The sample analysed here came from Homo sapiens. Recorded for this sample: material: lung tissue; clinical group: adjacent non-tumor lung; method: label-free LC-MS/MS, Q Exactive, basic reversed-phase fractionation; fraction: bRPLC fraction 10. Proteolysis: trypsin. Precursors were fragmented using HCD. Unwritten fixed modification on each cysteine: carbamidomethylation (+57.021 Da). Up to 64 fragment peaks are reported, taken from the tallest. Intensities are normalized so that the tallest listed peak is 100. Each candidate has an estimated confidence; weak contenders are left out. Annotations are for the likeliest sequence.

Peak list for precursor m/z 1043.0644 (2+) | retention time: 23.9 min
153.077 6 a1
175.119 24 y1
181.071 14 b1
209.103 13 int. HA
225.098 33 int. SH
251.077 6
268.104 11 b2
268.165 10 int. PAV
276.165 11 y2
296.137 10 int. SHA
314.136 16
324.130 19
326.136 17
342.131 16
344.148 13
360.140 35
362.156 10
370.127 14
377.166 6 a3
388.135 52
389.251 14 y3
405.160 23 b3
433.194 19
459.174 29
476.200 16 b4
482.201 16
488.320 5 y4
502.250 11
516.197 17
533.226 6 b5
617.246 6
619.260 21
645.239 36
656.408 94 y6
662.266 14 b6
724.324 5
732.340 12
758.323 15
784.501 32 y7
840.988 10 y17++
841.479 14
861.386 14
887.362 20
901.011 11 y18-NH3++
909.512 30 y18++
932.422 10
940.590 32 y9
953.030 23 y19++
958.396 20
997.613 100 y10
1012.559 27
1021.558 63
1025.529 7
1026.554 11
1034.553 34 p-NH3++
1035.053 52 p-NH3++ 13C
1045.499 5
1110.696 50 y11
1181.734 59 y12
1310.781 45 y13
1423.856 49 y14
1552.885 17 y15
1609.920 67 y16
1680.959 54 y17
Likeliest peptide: (+43.01)-HSHAGELEALGGVKPAVLTR
Match probability: 99%
Modified residues: carbamylation on the N-terminus
Intensity explained: 63%
Cleavages seen: 17 of 19
From protein: Band 3 anion transport protein (SLC4A1, P02730)
Position in protein: 161-180
Species: Homo sapiens
Neutral mass: 2084.114 Da
Residues whose order the peaks leave open: G12-V13, P15-A16